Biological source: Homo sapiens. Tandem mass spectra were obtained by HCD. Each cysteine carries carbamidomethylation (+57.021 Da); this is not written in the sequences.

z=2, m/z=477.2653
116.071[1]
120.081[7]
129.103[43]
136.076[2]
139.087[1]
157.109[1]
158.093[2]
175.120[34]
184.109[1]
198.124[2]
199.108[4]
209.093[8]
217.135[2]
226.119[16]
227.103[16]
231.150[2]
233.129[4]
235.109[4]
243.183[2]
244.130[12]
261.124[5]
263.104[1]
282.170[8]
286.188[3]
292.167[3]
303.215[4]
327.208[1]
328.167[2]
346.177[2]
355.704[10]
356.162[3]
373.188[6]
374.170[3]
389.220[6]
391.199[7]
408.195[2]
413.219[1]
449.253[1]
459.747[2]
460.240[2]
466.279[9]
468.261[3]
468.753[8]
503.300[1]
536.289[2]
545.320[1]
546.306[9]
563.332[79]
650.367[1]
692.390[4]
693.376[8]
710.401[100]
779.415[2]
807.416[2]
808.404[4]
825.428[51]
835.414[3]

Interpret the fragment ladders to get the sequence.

The neutral mass calculated from the precursor m/z 477.2653 and charge 2+ is 952.516 Da.

In the y series, reading runs from the C-terminus and begins at water plus a proton (19.018):
y1 175.120: +156.102 = R
y2 303.215: +128.095 = K
y3 466.279: +163.064 = Y
y4 563.332: +97.053 = P
y5 710.401: +147.069 = F
y6 825.428: +115.027 = D
Step from the last y ion to MH+: 128.10 = K

b ions: N-terminus first, starting mass one proton (1.007):
b2 244.130: +243.123 = perhaps D + K, or R + S (order unknown)
b3 391.199: +147.069 = F
b? 779.415: +388.216 = a gap that this step does not resolve
Whole peptide (MH+, less water) minus the last b ion: 156.10 = R

The peptide matched here is KDFPYKR; its mass is calculated as 952.513 Da.

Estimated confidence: confident, 99%
Peak labels: 120.081 [imm. F], 136.076 [imm. Y], 157.109 [y(1)-H2O], 158.093 [y(1)-NH3], 175.120 [y(1)], 226.119 [b(2)-H2O], 227.103 [b(2)-NH3], 233.129 [internal PY-CO], 235.109 [internal DF-CO], 244.130 [b(2)], 261.124 [internal PY], 263.104 [internal DF], 282.170 [y(4) 2+], 286.188 [y(2)-NH3], 292.167 [internal YK], 303.215 [y(2)], 355.704 [y(5) 2+], 373.188 [b(3)-H2O], 374.170 [b(3)-NH3], 389.220 [internal PYK], 391.199 [b(3)], 408.195 [internal FPY], 413.219 [y(6) 2+], 449.253 [y(3)-NH3], 466.279 [y(3)], 468.261 [precursor-H2O 2+], 468.753 [precursor-NH3 2+], 536.289 [internal FPYK], 545.320 [y(4)-H2O], 546.306 [y(4)-NH3], 563.332 [y(4)], 693.376 [y(5)-NH3], 710.401 [y(5)], 779.415 [b(6)], 807.416 [y(6)-H2O], 808.404 [y(6)-NH3], 825.428 [y(6)]